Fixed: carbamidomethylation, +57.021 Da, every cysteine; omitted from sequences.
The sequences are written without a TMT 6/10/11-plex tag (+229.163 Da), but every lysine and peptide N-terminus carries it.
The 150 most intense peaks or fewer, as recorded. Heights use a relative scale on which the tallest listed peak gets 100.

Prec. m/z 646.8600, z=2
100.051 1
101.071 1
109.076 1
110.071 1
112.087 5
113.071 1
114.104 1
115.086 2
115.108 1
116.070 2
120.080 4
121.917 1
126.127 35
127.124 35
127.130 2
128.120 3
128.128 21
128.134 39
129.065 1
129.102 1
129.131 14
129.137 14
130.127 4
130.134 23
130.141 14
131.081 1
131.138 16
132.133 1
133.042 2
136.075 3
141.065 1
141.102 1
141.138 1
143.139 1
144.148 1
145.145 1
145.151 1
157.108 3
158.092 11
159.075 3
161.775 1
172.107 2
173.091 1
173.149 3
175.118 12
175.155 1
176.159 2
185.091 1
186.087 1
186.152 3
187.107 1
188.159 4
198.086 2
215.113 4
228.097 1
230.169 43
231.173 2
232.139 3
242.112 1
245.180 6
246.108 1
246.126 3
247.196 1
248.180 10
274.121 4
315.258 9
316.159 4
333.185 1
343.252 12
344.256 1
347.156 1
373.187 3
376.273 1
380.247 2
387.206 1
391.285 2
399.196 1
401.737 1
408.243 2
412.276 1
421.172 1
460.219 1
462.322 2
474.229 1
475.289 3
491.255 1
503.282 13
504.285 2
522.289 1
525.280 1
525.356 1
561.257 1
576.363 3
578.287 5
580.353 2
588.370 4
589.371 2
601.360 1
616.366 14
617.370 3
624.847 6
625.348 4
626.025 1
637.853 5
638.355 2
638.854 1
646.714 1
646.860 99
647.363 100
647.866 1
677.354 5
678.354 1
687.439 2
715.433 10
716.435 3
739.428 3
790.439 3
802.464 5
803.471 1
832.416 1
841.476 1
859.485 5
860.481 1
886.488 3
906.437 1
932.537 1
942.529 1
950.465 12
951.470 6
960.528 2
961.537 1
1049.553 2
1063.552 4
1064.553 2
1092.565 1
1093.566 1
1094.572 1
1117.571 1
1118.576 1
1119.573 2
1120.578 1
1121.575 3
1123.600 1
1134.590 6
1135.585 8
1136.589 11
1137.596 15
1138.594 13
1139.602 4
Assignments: y1 +R (175.118); y2 +G (232.139); y3 +T (333.185); y5 +GT (491.255); y6 +S (578.287); y7 +V (677.354); y8 +L (790.439); y9 +C (950.465); b1 +L (343.252); b2 +C (503.282); b3 +L (616.366); b4 +V (715.433); b5 +S (802.464); b6 +G (859.485); b7 +T (960.528); y1-H2O (157.108); y1-NH3 (158.092); y2-NH3 (215.113); y3-NH3 (316.159); y5-NH3 (474.229); y6-NH3 (561.257); y8-NH3++ (387.206); b6-H2O (841.476); b7-H2O (942.529); a1 (315.258); a2 (475.289); a3 (588.370); a4 (687.439); a7 (932.537); precursor-H2O++ (637.853); precursor++ (646.860); GT-CO internal (131.081); GT-H2O internal (141.065); GT internal (159.075); VS internal (187.107); SGT-H2O internal (228.097); SGT internal (246.108); CL-CO internal (246.126); CL internal (274.121); SGTT internal (347.156); CLV internal (373.187); CLVS internal (460.219); imm(R-NH3) (112.087); imm(C(cam)) (133.042); whole tag (230.169); reporter (126.127); reporter (127.124); reporter (127.130); reporter (128.128); reporter (128.134); reporter (129.131); reporter (129.137); reporter (130.134); reporter (130.141); reporter (131.138); whole tag 13C (231.173); b1 13C (344.256); b2 13C (504.285); a3 13C (589.371); b3 13C (617.370); precursor-H2O++ 13C (638.355); precursor-H2O++ 13C2 (638.854); precursor++ 13C (647.363); precursor++ 13C2 (647.866); y7 13C (678.354); b4 13C (716.435); b5 13C (803.471); b6 13C (860.481); y9 13C (951.470); b7 13C (961.537)
Top candidate: LCLVSGTTGR, near certain, 99%
Elemental formula: C51[13C]4H98N15[15N]O17S
Monoisotopic mass: 1291.7121 Da
Precursor mass error: -5.2 ppm
Bonds covered: 9 of 9
From protein: URB2 ribosome biogenesis 2 homolog (S. cerevisiae) (Urb2, E9Q7L1)
Protein positions: 1098-1107
Species: Mus musculus
Observed mass: 1291.705 Da
Stretches of unproven order: none

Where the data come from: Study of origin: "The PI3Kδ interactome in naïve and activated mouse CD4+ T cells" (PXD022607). The analysed material came from Mus musculus. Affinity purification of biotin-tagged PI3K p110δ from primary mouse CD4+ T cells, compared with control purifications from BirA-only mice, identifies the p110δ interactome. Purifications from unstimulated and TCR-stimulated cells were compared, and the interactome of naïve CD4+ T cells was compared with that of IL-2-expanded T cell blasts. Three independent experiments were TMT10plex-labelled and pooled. Recorded for this sample: material: CD4+ T cell blasts; extract: streptavidin affinity purification; mixed: p110δ-AviTag vs control pull-down, unstimulated vs TCR-stimulated. Digestion of the proteins employed trypsin. The instrument in this experiment was Q Exactive Plus; ions were fragmented by HCD.